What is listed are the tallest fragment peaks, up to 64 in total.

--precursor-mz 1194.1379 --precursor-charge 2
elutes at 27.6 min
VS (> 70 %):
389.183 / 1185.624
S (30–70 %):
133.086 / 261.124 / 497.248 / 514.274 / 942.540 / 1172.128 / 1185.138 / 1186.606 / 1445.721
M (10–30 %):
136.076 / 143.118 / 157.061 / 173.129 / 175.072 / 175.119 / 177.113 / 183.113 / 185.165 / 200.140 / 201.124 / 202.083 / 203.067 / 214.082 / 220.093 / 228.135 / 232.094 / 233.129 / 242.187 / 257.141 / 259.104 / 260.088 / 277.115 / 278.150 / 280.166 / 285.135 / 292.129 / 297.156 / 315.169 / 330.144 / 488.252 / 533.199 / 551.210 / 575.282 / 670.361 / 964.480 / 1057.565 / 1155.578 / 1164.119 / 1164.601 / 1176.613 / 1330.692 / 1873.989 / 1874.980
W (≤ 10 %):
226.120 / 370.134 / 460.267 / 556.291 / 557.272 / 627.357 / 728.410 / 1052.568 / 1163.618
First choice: HFGTILNYLRDDTITLPQNR
Estimated probability: 90%
Other candidates: -
Modified residues: none
Formula: C106H167N31O32
Precursor error: +9.2 ppm
Intensity explained: 34%
Backbone bonds with an ion: 8 of 19
Protein: BTB/POZ domain-containing adapter for CUL3-mediated RhoA degradation protein 2 (TNFAIP1, Q13829)
Protein positions: 79-98
Taxon: Homo sapiens
Peak annotations: imm(Y) 136.076, y1 175.119, a2 257.141, b2 285.135, y4-NH3 497.248, y4 514.274, b5 556.291, y5 627.357, y6 728.410, y8 942.540, y9 1057.565, prec-NH3++ 1185.624, b11 1330.692, b12 1445.721, b16 1873.989, b16 13C 1874.980

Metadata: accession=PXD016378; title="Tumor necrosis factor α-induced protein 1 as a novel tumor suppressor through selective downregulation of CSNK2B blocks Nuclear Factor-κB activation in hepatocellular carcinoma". Sample organism: Homo sapiens. Anti-Myc co-immunoprecipitation from MHCC97H cells expressing Myc-TNFAIP1; SDS-PAGE, gel slices reduced (DTT), alkylated (IAM), trypsin digested, C18 desalted; EASY-nLC 1200 with Q Exactive HF-X. Recorded for this sample: strain: MHCC97H; material: cells; genotype: overexpression of Myc-tagged TNFAIP1; treatment: anti-Myc co-immunoprecipitation; extract: anti-Myc pull-down, in-gel tryptic digest. Protein digestion was performed with trypsin. These are HCD spectra acquired on Q Exactive HF-X.